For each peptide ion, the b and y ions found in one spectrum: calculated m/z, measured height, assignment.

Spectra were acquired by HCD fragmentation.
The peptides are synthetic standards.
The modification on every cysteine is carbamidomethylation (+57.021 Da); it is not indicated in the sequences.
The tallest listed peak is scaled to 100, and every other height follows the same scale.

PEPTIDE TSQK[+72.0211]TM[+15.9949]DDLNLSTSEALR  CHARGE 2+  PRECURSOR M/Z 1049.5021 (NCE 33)
175.1190 (55)(y1)  288.2030 (14)(y2)  359.2401 (21)(y3)  488.2827 (14)(y4)  517.2617 (19)(b4)  575.3148 (18)(y5)  676.3624 (24)(y6)  763.3945 (100)(y7)  876.4785 (34)(y8)  990.5214 (66)(y9)
1103.6055 (39)(y10)  1218.6324 (26)(y11)  1333.6594 (40)(y12)  1480.6948 (25)(y13)  1581.7424 (27)(y14)

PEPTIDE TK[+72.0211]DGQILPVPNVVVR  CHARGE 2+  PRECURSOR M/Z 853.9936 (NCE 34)
175.1190 (8)(y1)  274.1874 (2)(y2)  302.1711 (17)(b2)  373.2558 (3)(y3)  417.1980 (11)(b3)  472.3242 (1)(y4)  474.2195 (2)(b4)  586.3671 (1)(y5)  602.2780 (8)(b5)  683.4199 (22)(y6)
715.3621 (6)(b6)  717.4036 (1)(b13 2+)  782.4883 (2)(y7)  828.4462 (2)(b7)  879.5411 (100)(y8)  925.4989 (1)(b8)  992.6251 (47)(y9)  1105.7092 (24)(y10)  1233.7678 (4)(y11)  1290.7892 (10)(y12)
1405.8162 (19)(y13)

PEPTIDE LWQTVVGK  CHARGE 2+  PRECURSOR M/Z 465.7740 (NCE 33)
147.1128 (18)(y1)  204.1343 (67)(y2)  300.1707 (45)(b2)  303.2027 (85)(y3)  402.2711 (27)(y4)  409.2320 (4)(y7 2+)  503.3188 (56)(y5)  529.2769 (2)(b4)  631.3774 (100)(y6)  817.4567 (48)(y7)

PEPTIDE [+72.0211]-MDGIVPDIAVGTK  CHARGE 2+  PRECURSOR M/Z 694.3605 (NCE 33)
147.1128 (15)(y1)  305.1819 (10)(y3)  400.7292 (5)(y8 2+)  404.2504 (8)(y4)  475.2875 (6)(y5)  588.3715 (10)(y6)  800.4512 (100)(y8)  899.5197 (56)(y9)  1012.6037 (9)(y10)  1069.6252 (8)(y11)
1184.6521 (18)(y12)

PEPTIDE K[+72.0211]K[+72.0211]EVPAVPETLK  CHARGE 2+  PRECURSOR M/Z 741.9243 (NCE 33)
147.1128 (43)(y1)  260.1969 (12)(y2)  361.2445 (10)(y3)  401.2395 (88)(b2)  530.2820 (65)(b3)  587.3399 (100)(y5)  629.3505 (22)(b4)  686.4083 (13)(y6)  854.4982 (98)(y8)  953.5666 (18)(y9)
1082.6093 (31)(y10)  1282.7253 (18)(y11)

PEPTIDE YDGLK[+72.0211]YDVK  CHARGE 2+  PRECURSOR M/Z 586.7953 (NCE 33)
147.1128 (34)(y1)  246.1812 (54)(y2)  279.0975 (50)(b2)  336.1190 (42)(b3)  361.2082 (26)(y3)  362.6974 (2)(y5 2+)  419.2395 (2)(y6 2+)  447.7502 (2)(y7 2+)  449.2031 (4)(b4)  524.2715 (54)(y4)
649.3192 (11)(b5)  724.3876 (81)(y5)  837.4716 (14)(y6)  894.4931 (100)(y7)  927.4094 (1)(b7)  1009.5201 (72)(y8)

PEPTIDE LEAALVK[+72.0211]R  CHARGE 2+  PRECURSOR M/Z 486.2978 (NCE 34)
175.1190 (17)(y1)  243.1339 (37)(b2)  294.1974 (3)(y4 2+)  314.1711 (11)(b3)  329.7159 (1)(y5 2+)  375.2350 (10)(y2)  385.2082 (4)(b4)  474.3035 (24)(y3)  498.2922 (1)(b5)  587.3875 (27)(y4)
658.4246 (30)(y5)  729.4617 (100)(y6)  858.5043 (25)(y7)

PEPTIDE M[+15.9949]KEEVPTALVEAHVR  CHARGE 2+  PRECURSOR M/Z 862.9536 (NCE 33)
175.1190 (26)(y1)  276.1376 (8)(b2)  482.2834 (6)(y4)  534.2228 (6)(b4)  611.3260 (4)(y5)  633.2913 (8)(b5)  823.4785 (4)(y7)  1092.6160 (100)(y10)  1191.6844 (11)(y11)  1320.7271 (8)(y12)
1449.7697 (9)(y13)

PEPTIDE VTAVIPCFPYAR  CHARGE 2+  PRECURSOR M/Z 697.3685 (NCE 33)
175.1190 (4)(y1)  201.1234 (5)(b2)  246.1561 (1)(y2)  272.1605 (22)(b3)  371.2289 (14)(b4)  409.2194 (1)(y3)  455.7156 (8)(y7 2+)  484.3130 (1)(b5)  506.2722 (5)(y4)  512.2577 (1)(y8 2+)
653.3406 (3)(y5)  813.3712 (3)(y6)  910.4240 (100)(y7)  1023.5081 (19)(y8)  1122.5764 (7)(y9)  1193.6135 (8)(y10)  1294.6613 (1)(y11)

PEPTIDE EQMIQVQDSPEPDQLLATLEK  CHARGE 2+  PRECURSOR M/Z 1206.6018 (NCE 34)
147.1128 (19)(y1)  258.1085 (100)(b2)  276.1554 (13)(y2)  389.1489 (50)(b3)  389.2395 (21)(y3)  490.2871 (25)(y4)  502.2330 (13)(b4)  561.3243 (29)(y5)  674.4083 (17)(y6)  915.5510 (12)(y8)
1127.6306 (31)(y10)  1353.7261 (31)(y12)